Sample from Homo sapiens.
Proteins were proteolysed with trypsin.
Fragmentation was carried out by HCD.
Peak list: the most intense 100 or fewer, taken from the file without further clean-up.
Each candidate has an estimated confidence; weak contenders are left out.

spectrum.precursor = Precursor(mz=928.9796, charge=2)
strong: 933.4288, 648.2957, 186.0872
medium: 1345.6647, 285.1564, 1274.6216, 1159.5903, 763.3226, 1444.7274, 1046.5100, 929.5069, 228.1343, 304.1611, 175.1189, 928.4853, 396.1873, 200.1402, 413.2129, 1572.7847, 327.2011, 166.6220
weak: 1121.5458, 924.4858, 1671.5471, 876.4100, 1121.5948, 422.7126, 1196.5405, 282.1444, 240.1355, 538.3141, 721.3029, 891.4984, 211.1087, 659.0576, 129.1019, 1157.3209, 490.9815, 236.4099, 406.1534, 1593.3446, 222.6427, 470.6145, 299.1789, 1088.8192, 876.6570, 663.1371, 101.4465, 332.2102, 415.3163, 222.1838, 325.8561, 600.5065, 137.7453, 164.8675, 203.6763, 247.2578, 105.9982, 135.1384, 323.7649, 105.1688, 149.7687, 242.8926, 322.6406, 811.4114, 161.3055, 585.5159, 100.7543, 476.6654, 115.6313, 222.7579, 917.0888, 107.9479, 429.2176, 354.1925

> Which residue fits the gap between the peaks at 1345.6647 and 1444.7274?
A gap of 99.0627 fits valine (V), residue mass 99.0684.

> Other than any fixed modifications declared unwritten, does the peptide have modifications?
Yes. To be listed: deamidation on N12.

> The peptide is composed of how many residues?
Peptide length = 18 residues.

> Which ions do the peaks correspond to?
175.1189: y1
304.1611: y2
648.2957: y6
763.3226: y7
876.4100: y8
933.4288: y9
1046.5100: y10
1159.5903: y11
1274.6216: y12
1345.6647: y13
1444.7274: y14
1572.7847: y15
186.0872: b2
285.1564: b3
413.2129: b4
396.1873: b4-NH3
200.1402: internal QV-CO
228.1343: internal QV
327.2011: internal VQV

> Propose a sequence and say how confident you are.
GQVQVADLLGIN[+0.9840]GTGEER (prob. 99%)

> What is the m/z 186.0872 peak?
At m/z 186.0872 the ion is b2, which denotes the first 2 residues (GQ), charge 1+.

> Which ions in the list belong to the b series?
b2, b3 and b4.